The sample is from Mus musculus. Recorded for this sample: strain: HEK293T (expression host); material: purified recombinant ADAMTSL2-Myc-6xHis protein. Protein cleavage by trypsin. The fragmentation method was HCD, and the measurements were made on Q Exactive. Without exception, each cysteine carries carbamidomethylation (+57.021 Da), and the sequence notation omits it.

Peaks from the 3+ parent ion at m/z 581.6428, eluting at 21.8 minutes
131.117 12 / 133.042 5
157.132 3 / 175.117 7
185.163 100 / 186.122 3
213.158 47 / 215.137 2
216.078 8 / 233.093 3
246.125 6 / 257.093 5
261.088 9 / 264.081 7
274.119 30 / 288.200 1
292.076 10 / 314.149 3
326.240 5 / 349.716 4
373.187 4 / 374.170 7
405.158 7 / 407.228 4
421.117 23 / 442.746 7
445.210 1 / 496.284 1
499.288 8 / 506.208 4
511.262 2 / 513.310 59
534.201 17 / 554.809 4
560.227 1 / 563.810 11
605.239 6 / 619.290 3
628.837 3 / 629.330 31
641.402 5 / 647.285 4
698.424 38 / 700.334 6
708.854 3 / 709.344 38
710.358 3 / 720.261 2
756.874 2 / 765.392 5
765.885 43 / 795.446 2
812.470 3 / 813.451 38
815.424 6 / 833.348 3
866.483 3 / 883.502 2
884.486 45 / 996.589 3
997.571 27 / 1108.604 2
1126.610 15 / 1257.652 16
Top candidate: LVLCMELAN(+0.98)GKPQIR, confident
Modifications: deamidation on N9
Elemental formula: C75H131N21O22S2
Mass error: -8.8 ppm
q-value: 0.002
Protein: ADAMTS-like protein 2 (Adamtsl2, Q7TSK7)
Order taken from the database: P12-Q13
Matched peaks: immonium C(cam) = 133.042; y1 = 175.117; a2 = 185.163; internal GK = 186.122; b2 = 213.158; internal ME-28 = 233.093; internal LC-28 = 246.125; internal ME = 261.088; internal CM-28 = 264.081; internal LC = 274.119; y2 = 288.200; internal CM = 292.076; b3 = 326.240; y6^2 = 349.716; internal VLC = 373.187; internal MEL = 374.170; internal LCM = 405.158; y7^2 = 407.228; internal CME = 421.117; y8^2 = 442.746; internal MELA = 445.210; y4-17 = 496.284; y9^2 = 499.288; y4 = 513.310; internal LCME = 534.201; y10-18^2 = 554.809; y10^2 = 563.810; y11^2 = 629.330; y5 = 641.402; y6 = 698.424; y12-18^2 = 700.334; y12^2 = 709.344; y13-18^2 = 756.874; y13^2 = 765.885; y7 = 813.451; y14^2 = 815.424; y8 = 884.486; y9 = 997.571; y10-18 = 1108.604; y10 = 1126.610; y11 = 1257.652